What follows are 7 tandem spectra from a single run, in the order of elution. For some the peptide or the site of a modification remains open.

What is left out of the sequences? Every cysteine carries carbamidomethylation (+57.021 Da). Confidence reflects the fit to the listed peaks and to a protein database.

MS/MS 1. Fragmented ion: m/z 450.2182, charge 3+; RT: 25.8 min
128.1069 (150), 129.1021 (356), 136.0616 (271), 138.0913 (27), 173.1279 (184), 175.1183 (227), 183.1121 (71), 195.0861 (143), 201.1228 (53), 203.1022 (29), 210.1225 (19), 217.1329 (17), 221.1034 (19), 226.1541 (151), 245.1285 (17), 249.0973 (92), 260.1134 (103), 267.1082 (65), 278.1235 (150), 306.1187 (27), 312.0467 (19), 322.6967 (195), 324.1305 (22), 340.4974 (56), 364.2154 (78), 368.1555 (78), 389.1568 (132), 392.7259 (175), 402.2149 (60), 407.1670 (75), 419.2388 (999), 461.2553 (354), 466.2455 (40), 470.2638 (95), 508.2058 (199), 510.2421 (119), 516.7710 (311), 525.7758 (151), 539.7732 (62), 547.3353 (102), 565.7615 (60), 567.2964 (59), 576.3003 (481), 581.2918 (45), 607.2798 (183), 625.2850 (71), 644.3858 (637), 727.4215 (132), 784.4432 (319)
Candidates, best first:
#1 VTEHGT(ph)PKPFR [near certain]
Mods: phosphorylation on T6; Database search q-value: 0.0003; Organism: Homo sapiens
Marked peaks:
| m/z | ion |
|---|---|
| 175.1183 | y1 |
| 419.2388 | y3 |
| 210.1225 | y3^2+ |
| 547.3353 | y4 |
| 644.3858 | y5 |
| 322.6967 | y5^2+ |
| 510.2421 | y8^2+ |
| 340.4974 | y8^3+ |
| 625.2850 | y10^2+ |
| 201.1228 | b2 |
| 402.2149 | y3-17 |
| 727.4215 | y6-98 |
| 364.2154 | y6-98^2+ |
| 784.4432 | y7-98 |
| 392.7259 | y7-98^2+ |
| 461.2553 | y8-98^2+ |
| 525.7758 | y9-98^2+ |
| 565.7615 | y9-18^2+ |
| 576.3003 | y10-98^2+ |
| 183.1121 | b2-18 |
| 607.2798 | b6-98 |
| 173.1279 | a2 |
| 195.0861 | int. HG |
| 217.1329 | int. PF-28 |
| 226.1541 | int. PK |
| 245.1285 | int. PF |
| 249.0973 | int. EH-18 |
| 267.1082 | int. EH |
| 306.1187 | int. EHG-18 |
| 324.1305 | int. EHG |
| 368.1555 | int. TEH |
| 389.1568 | int. T(ph)PK-18 |
| 407.1670 | int. T(ph)PK |

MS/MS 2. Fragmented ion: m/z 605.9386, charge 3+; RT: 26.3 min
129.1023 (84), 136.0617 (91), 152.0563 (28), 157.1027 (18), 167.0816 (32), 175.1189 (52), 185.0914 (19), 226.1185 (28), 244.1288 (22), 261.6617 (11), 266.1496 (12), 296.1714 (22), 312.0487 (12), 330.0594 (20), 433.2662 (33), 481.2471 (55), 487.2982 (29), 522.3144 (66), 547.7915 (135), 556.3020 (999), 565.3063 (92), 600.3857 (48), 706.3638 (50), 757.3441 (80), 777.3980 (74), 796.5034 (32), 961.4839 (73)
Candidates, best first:
#1 KDPSGASNPSADS(ph)PLHR [very likely]
Mods: phosphorylation on S13; Organism: Homo sapiens
Marked peaks:
| m/z | ion |
|---|---|
| 175.1189 | y1 |
| 522.3144 | y4 |
| 261.6617 | y4^2+ |
| 244.1288 | b2 |
| 757.3441 | b8 |
| 296.1714 | y5-98^2+ |
| 706.3638 | y6-98 |
| 777.3980 | y7-98 |
| 961.4839 | y9-98 |
| 481.2471 | y9-98^2+ |
| 226.1185 | b2-18 |

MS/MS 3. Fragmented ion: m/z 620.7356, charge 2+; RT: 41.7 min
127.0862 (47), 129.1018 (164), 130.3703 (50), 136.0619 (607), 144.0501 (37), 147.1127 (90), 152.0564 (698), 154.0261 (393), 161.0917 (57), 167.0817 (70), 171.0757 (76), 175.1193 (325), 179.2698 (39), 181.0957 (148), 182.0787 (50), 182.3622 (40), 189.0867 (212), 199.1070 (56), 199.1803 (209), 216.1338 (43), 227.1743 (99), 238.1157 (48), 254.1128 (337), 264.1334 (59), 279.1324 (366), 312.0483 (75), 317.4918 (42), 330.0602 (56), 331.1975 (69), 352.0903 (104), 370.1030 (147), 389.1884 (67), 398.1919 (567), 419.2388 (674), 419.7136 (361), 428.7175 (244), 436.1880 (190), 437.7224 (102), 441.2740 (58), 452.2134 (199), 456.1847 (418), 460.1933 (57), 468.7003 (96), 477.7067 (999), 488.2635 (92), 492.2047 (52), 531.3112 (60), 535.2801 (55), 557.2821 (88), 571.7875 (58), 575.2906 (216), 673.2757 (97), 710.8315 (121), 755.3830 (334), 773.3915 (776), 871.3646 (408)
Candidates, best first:
#1 STT(ph)PTSS(ph)PFR [very likely]
#2 STT(ph)PTS(ph)SPFR [long shot]
Mods: phosphorylation on T3 and phosphorylation on S7; Organism: Homo sapiens
Marked peaks for the first candidate:
| m/z | ion |
|---|---|
| 175.1193 | y1 |
| 419.2388 | y3 |
| 673.2757 | y5 |
| 871.3646 | y7 |
| 436.1880 | y7^2+ |
| 189.0867 | b2 |
| 370.1030 | b3 |
| 488.2635 | y4-98 |
| 575.2906 | y5-98 |
| 773.3915 | y7-98 |
| 477.7067 | y8-98^2+ |
| 171.0757 | b2-18 |
| 352.0903 | b3-18 |
| 161.0917 | a2 |

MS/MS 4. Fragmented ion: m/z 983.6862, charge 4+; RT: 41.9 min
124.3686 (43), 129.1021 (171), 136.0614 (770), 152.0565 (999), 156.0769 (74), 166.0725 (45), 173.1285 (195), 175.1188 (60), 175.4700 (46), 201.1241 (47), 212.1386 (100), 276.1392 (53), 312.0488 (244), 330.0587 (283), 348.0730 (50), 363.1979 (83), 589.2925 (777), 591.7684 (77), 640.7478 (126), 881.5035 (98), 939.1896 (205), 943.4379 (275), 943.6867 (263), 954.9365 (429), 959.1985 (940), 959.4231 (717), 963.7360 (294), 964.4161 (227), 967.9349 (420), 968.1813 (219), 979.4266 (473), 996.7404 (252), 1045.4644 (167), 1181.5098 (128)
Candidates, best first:
#1 KM(ox)ELSLNIPVNHGPQEESCGSSQLHENSGS(ph)PETSR [toss-up]
#2 KM(ox)ELSLNIPVNHGPQEESCGSSQLHENS(ph)GSPETSR [long shot]
Marked peaks for the first candidate:
| m/z | ion |
|---|---|
| 175.1188 | y1 |
| 363.1979 | y3 |
| 589.2925 | y5 |
| 640.7478 | y11^2+ |
| 276.1392 | b2 |
| 212.1386 | b2-64 |
| 881.5035 | b8-64 |
| 959.1985 | parent-98^4+ |
| 979.4266 | parent-17^4+ |

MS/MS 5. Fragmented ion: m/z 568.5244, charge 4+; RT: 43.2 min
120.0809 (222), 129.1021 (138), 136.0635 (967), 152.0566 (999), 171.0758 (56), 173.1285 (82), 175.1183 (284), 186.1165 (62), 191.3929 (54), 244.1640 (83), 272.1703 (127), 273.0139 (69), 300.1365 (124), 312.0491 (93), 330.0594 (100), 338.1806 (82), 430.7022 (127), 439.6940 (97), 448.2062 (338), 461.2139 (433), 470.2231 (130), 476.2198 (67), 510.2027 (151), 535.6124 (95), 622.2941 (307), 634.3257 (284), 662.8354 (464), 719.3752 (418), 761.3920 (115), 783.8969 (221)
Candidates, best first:
#1 LHSS(ph)SLELGPRPLEQENER [toss-up]
#2 LHSSS(ph)LELGPRPLEQENER [long shot]
#3 LHS(ph)SSLELGPRPLEQENER [long shot]
Organism: Homo sapiens
Marked peaks for the first candidate:
| m/z | ion |
|---|---|
| 175.1183 | y1 |
| 634.3257 | y10^2+ |
| 662.8354 | y11^2+ |
| 719.3752 | y12^2+ |
| 783.8969 | y13^2+ |
| 338.1806 | b3 |

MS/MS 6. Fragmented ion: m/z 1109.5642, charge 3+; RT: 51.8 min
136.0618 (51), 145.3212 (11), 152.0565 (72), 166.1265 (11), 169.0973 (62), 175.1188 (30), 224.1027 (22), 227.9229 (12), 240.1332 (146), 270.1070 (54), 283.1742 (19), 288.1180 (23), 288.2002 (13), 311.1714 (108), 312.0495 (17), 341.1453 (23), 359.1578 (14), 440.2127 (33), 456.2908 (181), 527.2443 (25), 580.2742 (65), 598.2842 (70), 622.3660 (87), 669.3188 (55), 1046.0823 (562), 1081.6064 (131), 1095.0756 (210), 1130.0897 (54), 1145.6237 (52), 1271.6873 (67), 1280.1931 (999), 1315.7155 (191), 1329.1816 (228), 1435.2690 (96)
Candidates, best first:
#1 ESAAPAAAPTAEAPPPSVVTRPEPQALPS(ph)PAIR [very likely]
Mods: phosphorylation on S29; Organism: Homo sapiens
Marked peaks:
| m/z | ion |
|---|---|
| 175.1188 | y1 |
| 288.2002 | y2 |
| 456.2908 | y4 |
| 1095.0756 | y20^2+ |
| 288.1180 | b3 |
| 359.1578 | b4 |
| 527.2443 | b6 |
| 598.2842 | b7 |
| 669.3188 | b8 |
| 622.3660 | y6-98 |
| 1046.0823 | y20-98^2+ |
| 1081.6064 | y21-98^2+ |
| 270.1070 | b3-18 |
| 341.1453 | b4-18 |
| 580.2742 | b7-18 |
| 169.0973 | int. AP |
| 240.1332 | int. AAP |
| 311.1714 | int. AAPA |

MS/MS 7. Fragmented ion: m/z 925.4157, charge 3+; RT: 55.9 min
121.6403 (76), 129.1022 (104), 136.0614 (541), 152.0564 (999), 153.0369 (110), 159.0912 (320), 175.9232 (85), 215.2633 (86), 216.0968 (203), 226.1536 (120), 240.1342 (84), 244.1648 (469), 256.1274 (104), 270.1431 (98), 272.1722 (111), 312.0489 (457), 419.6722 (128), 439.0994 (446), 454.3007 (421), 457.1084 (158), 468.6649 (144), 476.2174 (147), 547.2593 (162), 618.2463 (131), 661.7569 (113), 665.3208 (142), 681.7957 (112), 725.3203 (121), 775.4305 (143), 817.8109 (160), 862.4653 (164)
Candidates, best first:
#1 TDRGSHS(ph)DLWSSSSSLESSSFPLPK [long shot]
#2 TDRGS(ph)HSDLWSSSSSLESSSFPLPK [long shot]
#3 T(ph)DRGSHSDLWSSSSSLESSSFPLPK [long shot]
Organism: Homo sapiens
Marked peaks for the first candidate:
| m/z | ion |
|---|---|
| 244.1648 | y2 |
| 454.3007 | y4 |
| 775.4305 | y7 |
| 862.4653 | y8 |
| 468.6649 | b8^2+ |
| 618.2463 | b10^2+ |
| 661.7569 | b11^2+ |
| 129.1022 | y1-18 |
| 226.1536 | y2-18 |
| 419.6722 | b8-98^2+ |
| 476.2174 | b9-98^2+ |
| 159.0912 | immonium W |

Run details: The sample was prepared from Homo sapiens. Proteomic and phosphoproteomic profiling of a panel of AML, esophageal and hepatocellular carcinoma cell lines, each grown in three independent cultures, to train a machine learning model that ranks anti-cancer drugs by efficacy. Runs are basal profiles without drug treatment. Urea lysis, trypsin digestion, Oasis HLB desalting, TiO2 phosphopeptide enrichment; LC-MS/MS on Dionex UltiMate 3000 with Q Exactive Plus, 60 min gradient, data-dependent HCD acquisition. The sample: material: cancer cell line. enzyme=trypsin. Instrument for these spectra: Q Exactive Plus.